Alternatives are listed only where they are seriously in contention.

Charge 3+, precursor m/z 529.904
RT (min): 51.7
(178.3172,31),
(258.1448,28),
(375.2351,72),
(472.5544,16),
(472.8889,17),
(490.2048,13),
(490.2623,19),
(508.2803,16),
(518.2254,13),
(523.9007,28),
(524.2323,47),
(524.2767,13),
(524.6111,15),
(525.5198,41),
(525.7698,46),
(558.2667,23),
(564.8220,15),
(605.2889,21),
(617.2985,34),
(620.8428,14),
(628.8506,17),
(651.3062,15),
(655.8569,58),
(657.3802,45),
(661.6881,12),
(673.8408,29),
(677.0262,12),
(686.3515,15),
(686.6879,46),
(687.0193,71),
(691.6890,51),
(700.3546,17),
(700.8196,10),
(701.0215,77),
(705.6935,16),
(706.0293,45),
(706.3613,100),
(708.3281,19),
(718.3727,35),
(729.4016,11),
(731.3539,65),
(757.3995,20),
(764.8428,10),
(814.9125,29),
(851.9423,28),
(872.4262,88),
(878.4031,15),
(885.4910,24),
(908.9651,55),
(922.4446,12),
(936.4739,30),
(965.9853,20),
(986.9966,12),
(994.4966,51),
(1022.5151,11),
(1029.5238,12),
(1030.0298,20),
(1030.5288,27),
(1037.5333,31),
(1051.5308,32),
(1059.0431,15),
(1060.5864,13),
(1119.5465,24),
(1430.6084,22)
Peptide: GDNWDGMTGTAGIHR (probable)
Mods: none | Monoisotopic mass: 1586.6896 Da | Share of listed intensity explained: 11% | Order taken from the database: G1-D2, D5-H14
Labelled peaks:
(178.3172,31) "unassigned",
(258.1448,28) "unassigned",
(375.2351,72) "unassigned",
(472.5544,16) "y13+++",
(472.8889,17) "y13+++ iso1",
(490.2048,13) "c4",
(490.2623,19) "unassigned",
(508.2803,16) "unassigned",
(518.2254,13) "unassigned",
(523.9007,28) "precursor-H2O+++",
(524.2323,47) "precursor-NH3+++",
(524.2767,13) "unassigned",
(524.6111,15) "unassigned",
(525.5198,41) "unassigned",
(525.7698,46) "unassigned",
(558.2667,23) "y11++",
(564.8220,15) "unassigned",
(605.2889,21) "unassigned",
(617.2985,34) "unassigned",
(620.8428,14) "unassigned",
(628.8506,17) "unassigned",
(651.3062,15) "y12++",
(655.8569,58) "unassigned",
(657.3802,45) "unassigned",
(661.6881,12) "unassigned",
(673.8408,29) "unassigned",
(677.0262,12) "unassigned",
(686.3515,15) "unassigned",
(686.6879,46) "unassigned",
(687.0193,71) "unassigned",
(691.6890,51) "unassigned",
(700.3546,17) "unassigned",
(700.8196,10) "unassigned",
(701.0215,77) "unassigned",
(705.6935,16) "unassigned",
(706.0293,45) "unassigned",
(706.3613,100) "unassigned",
(708.3281,19) "y13++",
(718.3727,35) "unassigned",
(729.4016,11) "unassigned",
(731.3539,65) "unassigned",
(757.3995,20) "unassigned",
(764.8428,10) "unassigned",
(814.9125,29) "unassigned",
(851.9423,28) "unassigned",
(872.4262,88) "unassigned",
(878.4031,15) "unassigned",
(885.4910,24) "unassigned",
(908.9651,55) "unassigned",
(922.4446,12) "unassigned",
(936.4739,30) "unassigned",
(965.9853,20) "unassigned",
(986.9966,12) "unassigned",
(994.4966,51) "unassigned",
(1022.5151,11) "unassigned",
(1029.5238,12) "unassigned",
(1030.0298,20) "unassigned",
(1030.5288,27) "unassigned",
(1037.5333,31) "unassigned",
(1051.5308,32) "unassigned",
(1059.0431,15) "unassigned",
(1060.5864,13) "unassigned",
(1119.5465,24) "unassigned",
(1430.6084,22) "c14"

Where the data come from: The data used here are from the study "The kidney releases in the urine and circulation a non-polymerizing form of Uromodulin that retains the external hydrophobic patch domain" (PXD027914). Sample details: organism: Homo sapiens; method: Orbitrap Fusion Lumos, trypsin digest, EThcD. Protein digestion was performed with trypsin. Acquired with EThcD fragmentation.